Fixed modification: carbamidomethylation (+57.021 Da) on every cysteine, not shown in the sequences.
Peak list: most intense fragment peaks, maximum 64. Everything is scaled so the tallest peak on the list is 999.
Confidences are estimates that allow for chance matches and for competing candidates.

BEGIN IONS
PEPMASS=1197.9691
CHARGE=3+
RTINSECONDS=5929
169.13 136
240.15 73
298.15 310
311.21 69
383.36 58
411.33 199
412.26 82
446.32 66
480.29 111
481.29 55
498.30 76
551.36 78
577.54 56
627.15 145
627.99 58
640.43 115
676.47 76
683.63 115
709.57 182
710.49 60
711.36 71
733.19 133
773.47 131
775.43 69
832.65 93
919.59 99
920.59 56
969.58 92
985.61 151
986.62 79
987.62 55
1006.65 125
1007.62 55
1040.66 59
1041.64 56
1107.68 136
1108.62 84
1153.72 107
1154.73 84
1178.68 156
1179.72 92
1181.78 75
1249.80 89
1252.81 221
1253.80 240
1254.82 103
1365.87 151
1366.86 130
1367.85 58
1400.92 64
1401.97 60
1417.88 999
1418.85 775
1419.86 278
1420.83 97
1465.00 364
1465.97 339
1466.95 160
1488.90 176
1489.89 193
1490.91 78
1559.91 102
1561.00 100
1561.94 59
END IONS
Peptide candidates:
#1 LVPLSQAM[+15.9949]EPVAIVPAELSAAAPAAATSSGVTELGTR | 0.99
Monoisotopic mass: 3590.8866 Da | Precursor error: -0.3 ppm | Cleavages seen: 18 of 36 | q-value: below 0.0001 | Source protein: Uncharacterized protein (TGME49_232560, S8GK29) | Position in protein: 471-507 | Species: Toxoplasma gondii
Ions assigned: 1417.88 y15, 1418.85 y15 iso1, 1465.00 b14, 1465.97 b14 iso1, 1252.81 b12, 1489.89 y16 iso1, 709.57 b7, 1488.90 y16, 1178.68 y12, 1365.87 b13, 985.61 b9, 627.15 b12++, 1107.68 y11, 733.19 b14++, 1366.86 b13 iso1, 1006.65 y10, 683.63 b13++, 1153.72 a11, 1559.91 y17, 1561.00 y17 iso1, 919.59 y9, 832.65 y8, 1179.72 y12 iso1, 1249.80 y13, 1108.62 y11 iso1, 986.62 b9 iso1, 676.47 y6, 1181.78 b11, 775.43 y7, 446.32 y4, 710.49 b7 iso1, 920.59 y9 iso1, 1007.62 y10 iso1

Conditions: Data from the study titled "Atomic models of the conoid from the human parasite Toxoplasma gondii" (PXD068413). The material is from Toxoplasma gondii. Digestion was done with trypsin. Instrument | Orbitrap Eclipse. Fragment m/z values are accurate only to about 0.5.